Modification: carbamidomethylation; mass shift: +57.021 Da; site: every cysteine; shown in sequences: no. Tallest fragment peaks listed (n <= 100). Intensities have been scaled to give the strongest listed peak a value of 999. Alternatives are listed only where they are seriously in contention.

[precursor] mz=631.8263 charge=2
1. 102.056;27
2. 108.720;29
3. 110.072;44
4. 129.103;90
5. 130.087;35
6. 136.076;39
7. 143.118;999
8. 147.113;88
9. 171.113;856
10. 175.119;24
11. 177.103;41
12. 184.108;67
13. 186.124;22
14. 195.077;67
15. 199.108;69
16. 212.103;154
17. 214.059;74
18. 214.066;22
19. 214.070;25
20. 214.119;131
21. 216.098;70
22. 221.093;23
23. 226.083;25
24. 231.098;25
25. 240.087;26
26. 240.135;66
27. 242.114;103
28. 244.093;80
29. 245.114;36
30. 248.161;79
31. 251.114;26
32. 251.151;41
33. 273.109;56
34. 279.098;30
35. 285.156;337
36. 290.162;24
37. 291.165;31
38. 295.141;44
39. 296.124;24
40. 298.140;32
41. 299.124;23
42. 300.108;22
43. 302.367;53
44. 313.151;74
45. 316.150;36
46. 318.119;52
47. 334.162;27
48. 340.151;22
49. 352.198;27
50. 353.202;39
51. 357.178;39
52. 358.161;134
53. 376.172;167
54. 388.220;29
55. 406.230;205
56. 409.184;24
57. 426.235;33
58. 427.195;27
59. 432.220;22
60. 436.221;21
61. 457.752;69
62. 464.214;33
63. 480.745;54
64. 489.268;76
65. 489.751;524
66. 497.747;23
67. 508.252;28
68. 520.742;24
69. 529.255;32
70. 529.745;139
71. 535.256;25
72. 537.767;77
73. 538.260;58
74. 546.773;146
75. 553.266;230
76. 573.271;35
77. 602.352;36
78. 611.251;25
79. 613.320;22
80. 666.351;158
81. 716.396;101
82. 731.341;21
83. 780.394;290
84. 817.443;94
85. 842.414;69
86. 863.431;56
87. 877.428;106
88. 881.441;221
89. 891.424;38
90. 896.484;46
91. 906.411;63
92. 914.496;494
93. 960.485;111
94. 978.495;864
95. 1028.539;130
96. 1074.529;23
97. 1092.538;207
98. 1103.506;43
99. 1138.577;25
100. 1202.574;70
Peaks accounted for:
m/z 129.103: y1-H2O
m/z 130.087: y1-NH3
m/z 143.118: a2
m/z 147.113: y1
m/z 171.113: b2
m/z 184.108: NP-CO internal
m/z 186.124: VN-CO internal
m/z 199.108: PT internal
m/z 212.103: NP internal
m/z 214.119: VN internal
m/z 216.098: TN internal
m/z 248.161: y2
m/z 285.156: b3
m/z 295.141: NPT-H2O internal
m/z 313.151: NPT internal
m/z 388.220: y4-H2O
m/z 406.230: y4
m/z 426.235: PTNI internal
m/z 427.195: NPTN internal
m/z 432.220: y8-H2O 2+
m/z 457.752: y9-CH4SO 2+
m/z 480.745: y9-H2O 2+
m/z 489.268: y5-CH4SO
m/z 489.751: y9 2+
m/z 535.256: y5-H2O
m/z 537.767: y10-H2O 2+
m/z 538.260: y10-NH3 2+
m/z 546.773: y10 2+
m/z 553.266: y5
m/z 573.271: PTNIM[Oxidation] internal
m/z 602.352: y6-CH4SO
m/z 666.351: y6
m/z 716.396: y7-CH4SO
m/z 780.394: y7
m/z 817.443: y8-CH4SO
m/z 863.431: y8-H2O
m/z 881.441: y8
m/z 914.496: y9-CH4SO
m/z 960.485: y9-H2O
m/z 978.495: y9
m/z 1028.539: y10-CH4SO
m/z 1074.529: y10-H2O
m/z 1092.538: y10
Call: AVNPTNIM[Oxidation]GTTK (prob. 99%)
Molecular formula: C52H91N15O19S | Precursor mass error: +3.5 ppm | Backbone bonds with an ion: 9 of 11 | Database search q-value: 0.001

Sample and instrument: This sample is of Legionella pneumophila origin. The digesting enzyme was trypsin. Acquisition: HCD on Q Exactive.